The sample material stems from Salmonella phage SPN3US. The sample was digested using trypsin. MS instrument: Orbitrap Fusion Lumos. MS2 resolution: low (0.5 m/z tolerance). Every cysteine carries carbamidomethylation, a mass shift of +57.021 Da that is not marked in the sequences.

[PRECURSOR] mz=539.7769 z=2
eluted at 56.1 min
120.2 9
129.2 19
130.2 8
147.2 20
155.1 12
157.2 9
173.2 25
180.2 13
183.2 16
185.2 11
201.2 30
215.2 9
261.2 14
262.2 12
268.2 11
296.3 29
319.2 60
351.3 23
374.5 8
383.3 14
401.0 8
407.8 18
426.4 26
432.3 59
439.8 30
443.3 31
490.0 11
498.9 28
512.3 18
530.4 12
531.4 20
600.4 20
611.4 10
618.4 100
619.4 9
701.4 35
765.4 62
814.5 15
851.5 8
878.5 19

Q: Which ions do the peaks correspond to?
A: y1-18 at 129.2; y1 at 147.2; a2 at 173.2; b2 at 201.2; y2 at 262.2; b3-18 at 296.3; y3 at 319.2; y7^2 at 383.3; y4 at 432.3; y8^2 at 439.8; b4-18 at 443.3; y5 at 531.4; y6-18 at 600.4; y6 at 618.4; y6+i at 619.4; y7 at 765.4; y8 at 878.5

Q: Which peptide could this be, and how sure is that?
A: EALM(+15.99)SVLGDK (0.99)

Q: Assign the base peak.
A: mz=618.4; ion=y6; description=the last 6 residues (SVLGDK), charge 1+

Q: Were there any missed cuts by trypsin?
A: Zero.